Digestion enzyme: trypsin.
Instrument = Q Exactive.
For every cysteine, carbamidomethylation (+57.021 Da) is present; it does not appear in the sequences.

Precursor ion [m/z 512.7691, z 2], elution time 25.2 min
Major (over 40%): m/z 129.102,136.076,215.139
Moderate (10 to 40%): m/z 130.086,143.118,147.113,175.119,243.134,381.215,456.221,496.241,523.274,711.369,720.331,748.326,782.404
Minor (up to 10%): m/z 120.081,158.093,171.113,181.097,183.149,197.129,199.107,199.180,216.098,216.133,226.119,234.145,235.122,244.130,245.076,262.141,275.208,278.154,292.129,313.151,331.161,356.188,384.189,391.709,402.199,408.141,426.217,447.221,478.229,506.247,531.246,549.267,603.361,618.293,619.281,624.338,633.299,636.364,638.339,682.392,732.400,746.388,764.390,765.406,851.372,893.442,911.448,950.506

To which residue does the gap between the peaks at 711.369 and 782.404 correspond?
Difference 71.035, in line with alanine (A) (residue mass 71.037).

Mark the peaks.
147.113: y1, 234.145: y2, 381.215: y3, 496.241: y4, 624.338: y5, 711.369: y6, 356.188: y6++, 782.404: y7, 391.709: y7++, 911.448: y8, 243.134: b2, 129.102: y1-H2O, 130.086: y1-NH3, 216.133: y2-H2O, 478.229: y4-H2O, 764.390: y7-H2O, 893.442: y8-H2O, 447.221: y8-H2O++, 215.139: a2, 313.151: int(SKD-H2O), 331.161: int(SKD), 402.199: int(ASKD), 120.081: imm F

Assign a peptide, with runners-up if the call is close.
1. LEASKDFSK	99%

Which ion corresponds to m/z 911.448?
m/z 911.448: y8, the last 8 residues (EASKDFSK), charge 1+.

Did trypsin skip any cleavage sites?
Total missed: 1 (after K5).